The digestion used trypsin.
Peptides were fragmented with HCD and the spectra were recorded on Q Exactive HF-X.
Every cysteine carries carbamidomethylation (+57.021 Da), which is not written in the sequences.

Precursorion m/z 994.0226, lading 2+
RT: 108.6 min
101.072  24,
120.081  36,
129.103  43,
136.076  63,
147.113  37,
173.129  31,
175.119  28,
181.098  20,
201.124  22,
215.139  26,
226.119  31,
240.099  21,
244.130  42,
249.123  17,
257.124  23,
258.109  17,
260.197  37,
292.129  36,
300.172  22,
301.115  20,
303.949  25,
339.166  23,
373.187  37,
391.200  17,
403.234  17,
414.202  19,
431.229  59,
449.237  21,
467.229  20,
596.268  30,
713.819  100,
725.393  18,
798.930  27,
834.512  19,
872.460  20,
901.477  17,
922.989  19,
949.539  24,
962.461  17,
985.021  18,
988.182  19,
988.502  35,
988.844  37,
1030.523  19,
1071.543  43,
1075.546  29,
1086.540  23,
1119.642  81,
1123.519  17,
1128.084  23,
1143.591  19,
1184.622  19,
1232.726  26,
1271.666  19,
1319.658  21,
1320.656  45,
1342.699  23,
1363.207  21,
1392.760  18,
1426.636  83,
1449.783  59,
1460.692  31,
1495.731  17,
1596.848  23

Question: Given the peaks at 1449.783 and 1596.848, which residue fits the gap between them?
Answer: Observed difference: 147.065. Matching residue: phenylalanine (F). Residue mass: 147.068.

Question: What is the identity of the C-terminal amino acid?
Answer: Lysine, K.

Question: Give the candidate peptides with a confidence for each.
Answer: AATFFGCIGIDKFGEILK [secure]

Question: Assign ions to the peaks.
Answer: 1119.642 = y(10), 1449.783 = y(13), 129.103 = y(1)-H2O, 244.130 = b(3), 147.113 = y(1), 260.197 = y(2), 373.187 = b(4)-H2O, 120.081 = immonium F, 226.119 = b(3)-H2O, 798.930 = y(14)²⁺, 1232.726 = y(11), 949.539 = y(8), 1596.848 = y(14), 467.229 = internal ATFF, 872.460 = y(15)²⁺, 834.512 = y(7), 922.989 = y(16)²⁺, 725.393 = y(13)²⁺, 985.021 = prec-H2O²⁺, 1392.760 = y(12), 391.200 = b(4)